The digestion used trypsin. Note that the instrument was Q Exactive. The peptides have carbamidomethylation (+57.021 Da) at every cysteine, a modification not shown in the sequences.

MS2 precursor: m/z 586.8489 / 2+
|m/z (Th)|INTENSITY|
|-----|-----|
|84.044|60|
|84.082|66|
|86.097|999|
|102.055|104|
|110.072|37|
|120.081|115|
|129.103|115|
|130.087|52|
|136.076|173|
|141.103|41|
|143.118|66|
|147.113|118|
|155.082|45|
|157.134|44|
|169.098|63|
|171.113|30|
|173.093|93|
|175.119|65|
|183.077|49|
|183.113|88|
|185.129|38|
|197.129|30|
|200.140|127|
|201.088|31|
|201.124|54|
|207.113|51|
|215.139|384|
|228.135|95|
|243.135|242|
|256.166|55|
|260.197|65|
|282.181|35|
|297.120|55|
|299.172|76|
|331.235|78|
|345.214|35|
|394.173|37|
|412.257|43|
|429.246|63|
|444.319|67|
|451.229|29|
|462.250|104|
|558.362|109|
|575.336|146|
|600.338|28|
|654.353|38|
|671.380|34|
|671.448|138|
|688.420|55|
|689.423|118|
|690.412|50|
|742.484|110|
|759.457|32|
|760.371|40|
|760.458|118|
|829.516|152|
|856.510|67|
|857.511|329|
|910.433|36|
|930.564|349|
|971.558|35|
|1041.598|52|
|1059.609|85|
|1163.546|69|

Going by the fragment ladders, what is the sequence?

Since the precursor at m/z 586.8489 has charge 2+, its neutral mass is 1171.683 Da.

Reading from the C-terminal end, the y series starts at water plus a proton (19.018):
y1 147.113: +128.095 = K
y2 260.197: +113.084 = L/I
y3 331.235: +71.038 = A
y4 444.319: +113.084 = L/I
y5 558.362: +114.043 = N
y6 671.448: +113.086 = L/I
y7 742.484: +71.036 = A
y8 829.516: +87.032 = S
y9 930.564: +101.048 = T
y10 1059.609: +129.045 = E
Taking the last y ion from MH+ leaves 113.08 = L/I

The peptide assignment is IETSALNLALK, for which the calculated mass is 1171.681 Da. The masses do not tell L from I, so that choice is not read from the ladders.

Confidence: firm, 99%
Marked peaks: 84.044 = immonium E-H2O, 84.082 = immonium K-NH3, 86.097 = immonium L/I, 102.055 = immonium E, 129.103 = y1-H2O, 130.087 = y1-NH3, 147.113 = y1, 157.134 = int. AL-CO, 185.129 = int. AL, 200.140 = int. LN-CO, 215.139 = a2, 228.135 = int. LN, 243.135 = b2, 260.197 = y2, 299.172 = int. ALN, 331.235 = y3, 412.257 = int. ALNL, 444.319 = y4, 558.362 = y5, 671.448 = y6, 742.484 = y7, 829.516 = y8, 930.564 = y9, 1041.598 = y10-H2O, 1059.609 = y10
Likely co-fragmented peptide: EANPAILGMVR, 2+, precursor 585.82. Ions: 175.119 = y1, 201.088 = b2, 462.250 = y4, 575.336 = y5, 688.420 = y6, 759.457 = y7, 856.510 = y8